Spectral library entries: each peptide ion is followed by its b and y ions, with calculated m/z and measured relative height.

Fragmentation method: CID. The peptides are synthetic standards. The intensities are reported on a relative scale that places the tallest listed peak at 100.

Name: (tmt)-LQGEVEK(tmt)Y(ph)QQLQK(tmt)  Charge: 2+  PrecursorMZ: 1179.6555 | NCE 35
```text
1) m=343.254;h=1 = b1+
2) m=376.276;h=11 = y1+
3) m=471.313;h=7 = b2+
4) m=504.334;h=9 = y2+
5) m=528.334;h=3 = b3+
6) m=617.418;h=7 = y3+
7) m=657.377;h=14 = b4+
8) m=737.415;h=2 = y7++
9) m=743.391;h=1 = b8++
10) m=745.477;h=8 = y4+
11) m=756.445;h=11 = b5+
12) m=807.421;h=1 = b9++
13) m=851.471;h=4 = y9++
14) m=871.450;h=6 = b10++
15) m=873.536;h=9 = y5+
16) m=885.488;h=21 = b6+
17) m=915.992;h=4 = y10++
18) m=927.992;h=6 = b11++
19) m=944.503;h=10 = y11++
20) m=992.021;h=12 = b12++
21) m=1008.532;h=3 = y12++
22) m=1116.565;h=100 = y6+
23) m=1242.746;h=10 = b7+
24) m=1473.823;h=13 = y7+
25) m=1485.776;h=6 = b8+
26) m=1602.866;h=2 = y8+
27) m=1613.834;h=5 = b9+
28) m=1701.934;h=5 = y9+
29) m=1741.893;h=5 = b10+
30) m=1830.977;h=1 = y10+
31) m=1854.977;h=7 = b11+
32) m=1887.998;h=7 = y11+
33) m=1983.035;h=10 = b12+
```

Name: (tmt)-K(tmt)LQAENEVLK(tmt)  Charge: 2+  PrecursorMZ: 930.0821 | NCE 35
```text
1) m=376.276;h=65 = y1+
2) m=489.360;h=52 = y2+
3) m=514.829;h=5 = b5++
4) m=571.850;h=12 = b6++
5) m=587.428;h=78 = b1+
6) m=588.428;h=58 = y3+
7) m=636.372;h=33 = b7++
8) m=636.872;h=18 = y9++
9) m=685.906;h=26 = b8++
10) m=700.512;h=34 = b2+
11) m=717.471;h=18 = y4+
12) m=742.448;h=15 = b9++
13) m=828.571;h=47 = b3+
14) m=831.514;h=54 = y5+
15) m=899.608;h=27 = b4+
16) m=960.556;h=21 = y6+
17) m=1028.651;h=54 = b5+
18) m=1031.593;h=42 = y7+
19) m=1142.693;h=40 = b6+
20) m=1159.652;h=31 = y8+
21) m=1271.736;h=64 = b7+
22) m=1272.736;h=100 = y9+
23) m=1370.804;h=63 = b8+
24) m=1483.888;h=71 = b9+
```

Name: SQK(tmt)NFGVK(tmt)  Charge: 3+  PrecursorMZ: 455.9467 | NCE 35
```text
1) m=216.098;h=4 = b2+
2) m=287.182;h=5 = b3++
3) m=340.221;h=4 = y4++
4) m=344.203;h=11 = b4++
5) m=376.276;h=55 = y1+
6) m=397.242;h=4 = y5++
7) m=417.737;h=100 = b5++
8) m=446.248;h=27 = b6++
9) m=475.344;h=21 = y2+
10) m=495.782;h=25 = b7++
11) m=532.366;h=82 = y3+
12) m=573.356;h=6 = b3+
13) m=575.871;h=17 = y6++
14) m=639.900;h=4 = y7++
15) m=679.434;h=5 = y4+
16) m=687.399;h=2 = b4+
17) m=793.477;h=1 = y5+
```

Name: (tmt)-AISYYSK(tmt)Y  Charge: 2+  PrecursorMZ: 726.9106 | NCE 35
```text
1) m=301.207;h=17 = b1+
2) m=414.291;h=12 = b2+
3) m=501.323;h=13 = b3+
4) m=539.339;h=5 = y2+
5) m=626.371;h=12 = y3+
6) m=636.374;h=100 = b7++
7) m=664.387;h=8 = b4+
8) m=789.434;h=14 = y4+
9) m=827.450;h=7 = b5+
10) m=914.482;h=3 = b6+
11) m=952.498;h=9 = y5+
12) m=1039.530;h=25 = y6+
13) m=1152.614;h=11 = y7+
```

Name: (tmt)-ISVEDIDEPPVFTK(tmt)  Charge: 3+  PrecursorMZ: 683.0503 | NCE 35
```text
1) m=376.276;h=10 = y1+
2) m=410.760;h=3 = y5++
3) m=459.287;h=100 = y6++
4) m=477.323;h=17 = y2+
5) m=523.808;h=2 = y7++
6) m=529.355;h=2 = b3+
7) m=581.321;h=3 = y8++
8) m=624.392;h=22 = y3+
9) m=637.863;h=2 = y9++
10) m=658.397;h=3 = b4+
11) m=723.460;h=3 = y4+
12) m=773.424;h=7 = b5+
13) m=820.513;h=11 = y5+
14) m=886.508;h=10 = b6+
15) m=917.566;h=9 = y6+
16) m=1001.535;h=4 = b7+
17) m=1046.608;h=1 = y7+
18) m=1130.578;h=49 = b8+
```

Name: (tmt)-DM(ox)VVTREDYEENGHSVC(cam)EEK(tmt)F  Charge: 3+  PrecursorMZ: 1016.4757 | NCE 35
```text
1) m=345.197;h=38 = b1+
2) m=523.344;h=25 = y2+
3) m=564.284;h=50 = y7++
4) m=596.297;h=50 = b8++
5) m=652.387;h=25 = y3+
6) m=742.350;h=25 = b10++
7) m=781.429;h=25 = y4+
8) m=782.867;h=12 = y11++
9) m=791.417;h=25 = b5+
10) m=806.872;h=25 = b11++
11) m=847.388;h=12 = y12++
12) m=863.893;h=12 = b12++
13) m=892.404;h=25 = b13++
14) m=928.920;h=100 = y13++
15) m=941.460;h=100 = y5+
16) m=960.933;h=88 = b14++
17) m=986.433;h=75 = y14++
18) m=1004.449;h=25 = b15++
19) m=1040.528;h=38 = y6+
20) m=1053.984;h=12 = b16++
21) m=1127.560;h=88 = y7+
22) m=1129.005;h=38 = y16++
23) m=1191.588;h=25 = b8+
24) m=1229.063;h=25 = y18++
25) m=1321.641;h=12 = y9+
26) m=1352.115;h=25 = y20++
27) m=1435.684;h=25 = y10+
28) m=1856.832;h=25 = y13+
```

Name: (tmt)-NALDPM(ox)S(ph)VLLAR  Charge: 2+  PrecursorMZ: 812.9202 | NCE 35
```text
1) m=344.213;h=3 = b1+
2) m=359.240;h=6 = y3+
3) m=369.699;h=2 = y6++
4) m=415.250;h=5 = b2+
5) m=472.324;h=7 = y4+
6) m=528.334;h=9 = b3+
7) m=571.393;h=10 = y5+
8) m=605.799;h=3 = y10++
9) m=641.317;h=2 = y11++
10) m=643.361;h=100 = b4+
11) m=738.391;h=6 = y6+
12) m=740.414;h=6 = b5+
13) m=885.426;h=13 = y7+
14) m=887.449;h=2 = b6+
15) m=982.479;h=49 = y8+
16) m=1054.448;h=2 = b7+
17) m=1097.506;h=5 = y9+
18) m=1210.590;h=4 = y10+
19) m=1266.600;h=4 = b9+
20) m=1281.627;h=4 = y11+
21) m=1379.684;h=3 = b10+
22) m=1450.721;h=8 = b11+
```

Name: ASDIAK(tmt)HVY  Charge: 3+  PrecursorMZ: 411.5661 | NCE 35
```text
1) m=159.076;h=11 = b2+
2) m=182.081;h=6 = y1+
3) m=274.103;h=4 = b3+
4) m=281.150;h=1 = y2+
5) m=387.187;h=4 = b4+
6) m=388.237;h=6 = y4++
7) m=418.208;h=1 = y3+
8) m=423.755;h=22 = y5++
9) m=476.774;h=2 = b7++
10) m=480.297;h=35 = y6++
11) m=526.309;h=8 = b8++
12) m=537.811;h=100 = y7++
13) m=581.327;h=41 = y8++
```